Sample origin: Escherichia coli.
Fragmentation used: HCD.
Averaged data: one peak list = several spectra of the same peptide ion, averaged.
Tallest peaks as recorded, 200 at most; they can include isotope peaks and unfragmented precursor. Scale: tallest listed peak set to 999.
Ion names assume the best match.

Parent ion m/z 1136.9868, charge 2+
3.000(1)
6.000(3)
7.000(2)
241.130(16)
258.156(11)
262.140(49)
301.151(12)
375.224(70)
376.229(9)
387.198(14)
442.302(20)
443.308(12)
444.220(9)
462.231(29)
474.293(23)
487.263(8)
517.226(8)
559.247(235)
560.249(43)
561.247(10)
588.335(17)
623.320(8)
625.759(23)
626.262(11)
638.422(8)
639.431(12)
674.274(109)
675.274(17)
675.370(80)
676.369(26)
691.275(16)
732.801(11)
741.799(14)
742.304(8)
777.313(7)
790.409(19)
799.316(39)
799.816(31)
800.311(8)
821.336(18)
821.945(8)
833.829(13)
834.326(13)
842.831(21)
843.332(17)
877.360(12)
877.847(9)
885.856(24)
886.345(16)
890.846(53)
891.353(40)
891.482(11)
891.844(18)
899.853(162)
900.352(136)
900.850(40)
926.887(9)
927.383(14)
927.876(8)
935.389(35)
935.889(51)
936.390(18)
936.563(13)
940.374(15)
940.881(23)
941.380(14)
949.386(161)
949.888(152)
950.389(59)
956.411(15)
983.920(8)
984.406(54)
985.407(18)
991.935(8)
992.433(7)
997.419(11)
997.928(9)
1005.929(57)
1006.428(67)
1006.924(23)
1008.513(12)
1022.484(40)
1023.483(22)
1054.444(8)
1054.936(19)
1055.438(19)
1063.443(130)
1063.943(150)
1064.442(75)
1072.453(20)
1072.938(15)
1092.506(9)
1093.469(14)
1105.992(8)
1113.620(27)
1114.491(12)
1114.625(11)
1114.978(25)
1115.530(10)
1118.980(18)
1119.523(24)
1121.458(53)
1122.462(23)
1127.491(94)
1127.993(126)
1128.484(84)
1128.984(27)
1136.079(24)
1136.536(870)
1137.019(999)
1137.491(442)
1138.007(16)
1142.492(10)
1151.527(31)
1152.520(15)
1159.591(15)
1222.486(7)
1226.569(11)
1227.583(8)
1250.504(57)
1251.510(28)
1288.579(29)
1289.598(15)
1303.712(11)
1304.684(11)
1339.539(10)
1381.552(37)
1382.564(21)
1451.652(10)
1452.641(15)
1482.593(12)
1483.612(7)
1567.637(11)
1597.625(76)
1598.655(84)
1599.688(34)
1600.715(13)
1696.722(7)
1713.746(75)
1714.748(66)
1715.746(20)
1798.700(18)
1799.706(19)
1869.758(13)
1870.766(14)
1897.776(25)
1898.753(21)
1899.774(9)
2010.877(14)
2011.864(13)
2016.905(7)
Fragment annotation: {"262.140": "y2 +DK", "375.224": "y3 +I", "474.293": "y4 +V", "1452.641": "y12", "1599.688": "y13 +F", "258.156": "b2 +TR", "387.198": "b3 +E", "444.220": "b4 +G", "559.247": "b5 +N[+0.9840]", "674.274": "b6 +D", "821.336": "b7 +F", "984.406": "b8 +Y", "1121.458": "b9 +H", "1250.504": "b10 +E", "625.759": "b10^2+", "1381.552": "b11 +M", "691.275": "b11^2+", "1482.593": "b12 +T", "741.799": "b12^2+", "1597.625": "b13 +D", "799.316": "b13^2+", "842.831": "b14^2+ +S", "1898.753": "b16 +N[+0.9840]V", "1696.722": "y14-H2O", "1869.758": "y16-NH3", "935.389": "y16-NH3^2+", "241.130": "b2-NH3", "732.801": "b12-H2O^2+", "833.829": "b14-H2O^2+", "940.881": "b16-H2O^2+", "997.419": "b17-H2O^2+", "1054.936": "b18-H2O^2+", "956.411": "a8", "1093.469": "a9", "1870.766": "a16", "376.229": "y3 isotope", "560.249": "b5 isotope", "561.247": "b5 2nd isotope", "626.262": "b10^2+ isotope", "675.274": "b6 isotope", "742.304": "b12^2+ isotope", "799.816": "b13^2+ isotope", "800.311": "b13^2+ 2nd isotope", "834.326": "b14-H2O^2+ isotope", "843.332": "b14^2+ isotope", "935.889": "y16-NH3^2+ isotope", "936.390": "y16-NH3^2+ 2nd isotope", "941.380": "b16-H2O^2+ isotope", "985.407": "b8 isotope", "997.928": "b17-H2O^2+ isotope", "1055.438": "b18-H2O^2+ isotope", "1122.462": "b9 isotope", "1251.510": "b10 isotope", "1382.564": "b11 isotope", "1483.612": "b12 isotope", "1600.715": "y13 isotope", "1899.774": "b16 isotope"}
First choice: TREGN[+0.9840]DFYHEMTDSN[+0.9840]VIDK (confidence 99%)
Chemical formula: C95H141N25O38S; Explained intensity: 23%; Bonds covered: 16 of 18; Protein match: ATP synthase subunit beta (atpD, P0ABB4); Taxon: Escherichia coli